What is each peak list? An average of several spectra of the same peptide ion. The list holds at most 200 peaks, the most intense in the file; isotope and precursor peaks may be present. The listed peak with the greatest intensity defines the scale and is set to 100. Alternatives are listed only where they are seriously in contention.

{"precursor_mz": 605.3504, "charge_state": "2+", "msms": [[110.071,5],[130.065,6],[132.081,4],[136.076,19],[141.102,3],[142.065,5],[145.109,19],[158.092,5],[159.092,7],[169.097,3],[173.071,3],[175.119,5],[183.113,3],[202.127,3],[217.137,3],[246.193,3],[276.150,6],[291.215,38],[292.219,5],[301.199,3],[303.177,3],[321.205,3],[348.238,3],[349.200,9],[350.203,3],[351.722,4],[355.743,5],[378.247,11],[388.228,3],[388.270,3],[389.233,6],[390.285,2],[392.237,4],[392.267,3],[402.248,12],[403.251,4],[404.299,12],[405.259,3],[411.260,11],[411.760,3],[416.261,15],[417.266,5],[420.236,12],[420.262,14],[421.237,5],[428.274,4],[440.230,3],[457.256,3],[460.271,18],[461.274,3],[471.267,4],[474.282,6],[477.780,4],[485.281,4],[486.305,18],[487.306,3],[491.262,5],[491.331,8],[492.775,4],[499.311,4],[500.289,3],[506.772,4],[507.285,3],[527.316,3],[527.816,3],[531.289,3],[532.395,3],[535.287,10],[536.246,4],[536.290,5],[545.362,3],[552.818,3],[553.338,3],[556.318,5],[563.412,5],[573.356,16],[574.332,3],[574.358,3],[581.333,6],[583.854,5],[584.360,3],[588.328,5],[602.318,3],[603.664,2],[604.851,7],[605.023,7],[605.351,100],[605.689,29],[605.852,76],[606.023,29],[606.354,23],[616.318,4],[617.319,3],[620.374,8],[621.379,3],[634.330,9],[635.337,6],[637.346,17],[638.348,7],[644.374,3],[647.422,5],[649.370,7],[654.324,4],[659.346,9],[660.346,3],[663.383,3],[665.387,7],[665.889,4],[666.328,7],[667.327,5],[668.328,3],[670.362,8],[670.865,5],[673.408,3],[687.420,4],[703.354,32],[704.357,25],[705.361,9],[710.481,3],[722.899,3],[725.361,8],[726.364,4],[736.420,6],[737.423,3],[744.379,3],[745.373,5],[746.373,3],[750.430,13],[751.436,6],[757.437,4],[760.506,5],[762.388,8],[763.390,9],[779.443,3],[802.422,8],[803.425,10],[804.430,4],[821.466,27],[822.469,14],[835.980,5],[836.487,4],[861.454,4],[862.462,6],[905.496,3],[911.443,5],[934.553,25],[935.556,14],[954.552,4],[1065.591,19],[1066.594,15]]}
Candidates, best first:
* [iTRAQ4plex]-MIALYWLR (99%)
Modified residues: an iTRAQ 4-plex tag on the N-terminus
Formula: C56[13C]3H92N13[15N]O11S
Theoretical neutral mass: 1208.6862 Da
Bonds covered: 6 of 7
Identified fragments:
175.119	y1
474.282	y3
637.346	y4
750.430	y5
821.466	y6
934.553	y7
276.150	b1
389.233	b2
460.271	b3
573.356	b4
736.420	b5
158.092	y1-NH3
457.256	y3-NH3
545.362	a4
605.351	parent 2+
461.274	int IALY
136.076	immonium Y
159.092	immonium W
145.109	tag ion
574.358	b4 iso1
605.852	parent 2+ iso1
606.354	parent 2+ iso2
638.348	y4 iso1
737.423	b5 iso1
751.436	y5 iso1
822.469	y6 iso1
935.556	y7 iso1

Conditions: The sample was taken from Plasmodium falciparum. Method used for fragmentation: HCD.